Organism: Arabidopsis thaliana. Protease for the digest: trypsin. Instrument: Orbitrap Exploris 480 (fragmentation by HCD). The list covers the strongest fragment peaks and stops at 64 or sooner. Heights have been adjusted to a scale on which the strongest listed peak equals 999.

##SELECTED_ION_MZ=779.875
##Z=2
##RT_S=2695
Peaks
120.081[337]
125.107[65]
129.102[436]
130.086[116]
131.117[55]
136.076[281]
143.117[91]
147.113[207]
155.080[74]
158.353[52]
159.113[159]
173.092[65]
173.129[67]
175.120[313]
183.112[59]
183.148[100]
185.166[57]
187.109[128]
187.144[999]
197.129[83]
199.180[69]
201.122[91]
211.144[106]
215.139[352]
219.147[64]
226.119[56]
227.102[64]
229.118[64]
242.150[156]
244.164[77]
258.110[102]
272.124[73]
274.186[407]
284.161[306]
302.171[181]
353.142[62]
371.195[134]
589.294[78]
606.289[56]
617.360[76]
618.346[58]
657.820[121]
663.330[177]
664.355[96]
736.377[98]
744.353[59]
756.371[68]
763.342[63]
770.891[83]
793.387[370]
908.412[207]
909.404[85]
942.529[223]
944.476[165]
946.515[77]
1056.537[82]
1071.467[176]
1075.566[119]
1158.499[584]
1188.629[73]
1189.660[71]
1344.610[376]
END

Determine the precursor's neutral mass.
That works out to 1557.735 Da: (m/z − 1.00728) × 2.

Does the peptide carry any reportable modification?
Negative.

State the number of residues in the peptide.
Length: 14 residues.

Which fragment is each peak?
| m/z | ion |
|---|---|
| 175.120 | y1 +R |
| 274.186 | y2 +V |
| 589.294 | y5 +AED |
| 736.377 | y6 +F |
| 793.387 | y7 +G |
| 908.412 | y8 +D |
| 1071.467 | y9 +Y |
| 1158.499 | y10 +S |
| 1344.610 | y12 +SV |
| 215.139 | b2 +TI |
| 302.171 | b3 +S |
| 197.129 | b2-H2O |
| 284.161 | b3-H2O |
| 187.144 | a2 |
| 159.113 | int SV-CO |
| 173.129 | int IS-CO |
| 183.112 | int IS-H2O |
| 187.109 | int SV |
| 201.122 | int IS |
| 120.081 | imm. F |
| 136.076 | imm. Y |

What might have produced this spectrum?
TISVSYDGFAEDVR
Confidence: 99%

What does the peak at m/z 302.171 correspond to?
What appears at m/z 302.171 is b3, namely the first 3 residues (TIS), charge 1+.

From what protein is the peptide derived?
Plastidial pyruvate kinase 1, chloroplastic (PKP1, Q9LIK0), residues 221 to 234; number of other genes with the same peptide: 3.

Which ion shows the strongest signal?
The annotation at m/z 187.144 is a2, which stands for the first 2 residues (TI), charge 1+, minus CO.